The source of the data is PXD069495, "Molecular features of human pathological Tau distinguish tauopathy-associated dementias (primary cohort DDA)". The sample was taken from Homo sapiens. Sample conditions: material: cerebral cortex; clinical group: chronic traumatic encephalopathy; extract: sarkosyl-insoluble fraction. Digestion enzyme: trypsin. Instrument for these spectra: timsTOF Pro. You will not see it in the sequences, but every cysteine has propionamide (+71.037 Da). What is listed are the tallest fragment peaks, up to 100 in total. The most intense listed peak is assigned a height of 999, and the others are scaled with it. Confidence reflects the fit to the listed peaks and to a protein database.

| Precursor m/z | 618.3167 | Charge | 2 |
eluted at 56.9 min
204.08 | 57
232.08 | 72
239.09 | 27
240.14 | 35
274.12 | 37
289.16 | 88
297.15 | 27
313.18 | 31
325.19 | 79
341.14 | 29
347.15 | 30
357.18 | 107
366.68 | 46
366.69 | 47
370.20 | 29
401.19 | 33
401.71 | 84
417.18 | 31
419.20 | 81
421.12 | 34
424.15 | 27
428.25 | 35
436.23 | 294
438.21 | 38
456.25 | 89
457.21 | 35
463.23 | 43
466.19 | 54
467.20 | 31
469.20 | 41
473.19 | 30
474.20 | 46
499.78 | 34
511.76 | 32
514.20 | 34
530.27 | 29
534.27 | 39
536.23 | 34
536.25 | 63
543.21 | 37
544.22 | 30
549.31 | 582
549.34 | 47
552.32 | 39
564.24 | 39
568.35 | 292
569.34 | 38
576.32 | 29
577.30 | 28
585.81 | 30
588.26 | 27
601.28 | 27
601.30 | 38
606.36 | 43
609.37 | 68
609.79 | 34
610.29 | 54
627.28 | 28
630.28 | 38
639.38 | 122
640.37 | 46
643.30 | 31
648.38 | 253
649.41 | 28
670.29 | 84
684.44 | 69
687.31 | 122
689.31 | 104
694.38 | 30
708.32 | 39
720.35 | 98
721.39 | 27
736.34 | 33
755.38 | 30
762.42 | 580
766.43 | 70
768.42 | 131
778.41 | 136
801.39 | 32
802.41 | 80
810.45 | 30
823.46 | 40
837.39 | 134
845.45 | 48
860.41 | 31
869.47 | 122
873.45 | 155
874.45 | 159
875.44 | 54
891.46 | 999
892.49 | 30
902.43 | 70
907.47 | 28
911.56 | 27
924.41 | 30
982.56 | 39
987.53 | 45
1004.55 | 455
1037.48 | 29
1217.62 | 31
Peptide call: GCIENVIFNR
Posterior probability: 0.99
PTMs: only the fixed ones
Molecular formula: C53H86N16O16S
Bonds covered: 7 of 9
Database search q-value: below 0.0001
Annotated peaks: 289.16 is y2, 436.23 is y3, 549.31 is y4, 648.38 is y5, 762.42 is y6, 891.46 is y7, 1004.55 is y8, 232.08 is b2, 474.20 is b4, 687.31 is b6, 419.20 is y3-NH3, 873.45 is y7-H2O, 874.45 is y7-NH3, 987.53 is y8-NH3, 670.29 is b6-NH3, 204.08 is a2, 609.79 is precursor-NH3^2, 417.18 is int. CIE, 456.25 is int. IENV